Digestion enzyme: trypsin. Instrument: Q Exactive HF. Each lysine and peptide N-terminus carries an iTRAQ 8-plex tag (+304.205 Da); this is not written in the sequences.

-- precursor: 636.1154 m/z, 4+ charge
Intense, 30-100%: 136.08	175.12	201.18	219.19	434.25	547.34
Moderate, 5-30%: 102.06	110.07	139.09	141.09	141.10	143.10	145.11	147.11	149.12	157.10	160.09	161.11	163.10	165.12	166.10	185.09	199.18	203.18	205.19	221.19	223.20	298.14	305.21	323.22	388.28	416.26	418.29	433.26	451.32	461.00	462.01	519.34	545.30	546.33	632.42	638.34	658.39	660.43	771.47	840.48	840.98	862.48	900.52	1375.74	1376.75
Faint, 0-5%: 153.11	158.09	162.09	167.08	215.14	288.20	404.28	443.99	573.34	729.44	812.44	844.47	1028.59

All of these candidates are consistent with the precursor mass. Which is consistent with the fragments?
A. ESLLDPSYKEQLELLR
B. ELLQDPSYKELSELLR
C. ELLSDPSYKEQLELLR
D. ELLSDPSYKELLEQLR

Which one? D, ELLSDPSYKELLEQLR. A count of matched b and y ions gives 7 for A, 5 for B, 9 for C and 12 for D.

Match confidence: firm, 99%
Peak annotations:
175.12: y1
288.20: y2
416.26: y3
545.30: y4
658.39: y5
771.47: y6
900.52: y7
840.48: y11^2
434.25: b1
547.34: b2
660.43: b3
862.48: b5
158.09: y1-NH3
729.44: b4-H2O
844.47: b5-H2O
519.34: a2
632.42: a3
157.10: int. PS-CO
167.08: int. PS-H2O
185.09: int. PS
102.06: imm(E)
136.08: imm(Y)
305.21: intact tag
840.98: y11^2 13C